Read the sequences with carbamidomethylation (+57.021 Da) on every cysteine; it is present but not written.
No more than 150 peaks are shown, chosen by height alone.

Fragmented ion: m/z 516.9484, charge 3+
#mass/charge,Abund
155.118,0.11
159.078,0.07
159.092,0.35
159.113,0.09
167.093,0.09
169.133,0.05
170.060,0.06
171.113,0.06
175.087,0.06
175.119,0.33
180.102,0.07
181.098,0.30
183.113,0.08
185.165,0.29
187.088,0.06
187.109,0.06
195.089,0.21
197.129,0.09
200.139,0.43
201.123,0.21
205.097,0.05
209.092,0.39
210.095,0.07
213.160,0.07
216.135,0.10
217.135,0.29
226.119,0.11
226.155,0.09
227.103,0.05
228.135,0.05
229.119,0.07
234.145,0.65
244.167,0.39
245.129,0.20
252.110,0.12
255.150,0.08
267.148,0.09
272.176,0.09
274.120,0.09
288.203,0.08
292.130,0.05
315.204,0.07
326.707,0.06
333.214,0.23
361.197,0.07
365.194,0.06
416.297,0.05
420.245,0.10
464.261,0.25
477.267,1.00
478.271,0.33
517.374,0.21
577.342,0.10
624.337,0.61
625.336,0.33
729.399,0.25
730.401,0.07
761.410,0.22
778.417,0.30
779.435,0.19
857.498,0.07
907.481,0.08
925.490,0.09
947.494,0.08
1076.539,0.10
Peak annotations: 234.145 = y2 | 333.214 = y3 | 420.245 = y4 | 477.267 = y5 | 624.337 = y6 | 213.160 = b2 | 464.261 = b5 | 577.342 = b6 | 778.417 = b8 | 925.490 = b9 | 216.135 = y2-H2O | 315.204 = y3-H2O | 907.481 = b9-H2O | 185.165 = a2 | 252.110 = GHG internal | 274.120 = FGS-H2O internal | 292.130 = FGS internal | 365.194 = GHGI internal | 478.271 = y5 iso1 | 625.336 = y6 iso1
Leading candidate: IVGHGISNFFGSVSK
Conf.: 0.90
Molecular formula: C71H109N19O20
Theoretical neutral mass: 1547.8096 Da
Mass error: +8.9 ppm
Share of listed intensity explained: 44%
Backbone bonds with an ion: 9 of 14
From protein: Acyl-coenzyme A dehydrogenase (THAPS_269316, B5YP04)
Protein positions: 526-540
Order not fixed by the main ion series: I1-V2, G3-G5, S7-N8, S14-K15

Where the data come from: The study asks how marine diatoms respond at the proteome level to scarce zinc and cobalt, and identifies two Zn/Co responsive proteins (ZCRP-A and ZCRP-B). In this dataset, Thalassiosira pseudonana cultures grown with added zinc (no cobalt) or with a range of added cobalt (no zinc) were analysed by label-free global proteomics. Sample details: organism: Thalassiosira pseudonana; strain: CCMP1335; material: whole cells; treatment: cobalt added (no zinc); time: log phase; medium: EDTA-buffered trace metal seawater medium. The digesting enzyme was trypsin. MS used: Q Exactive.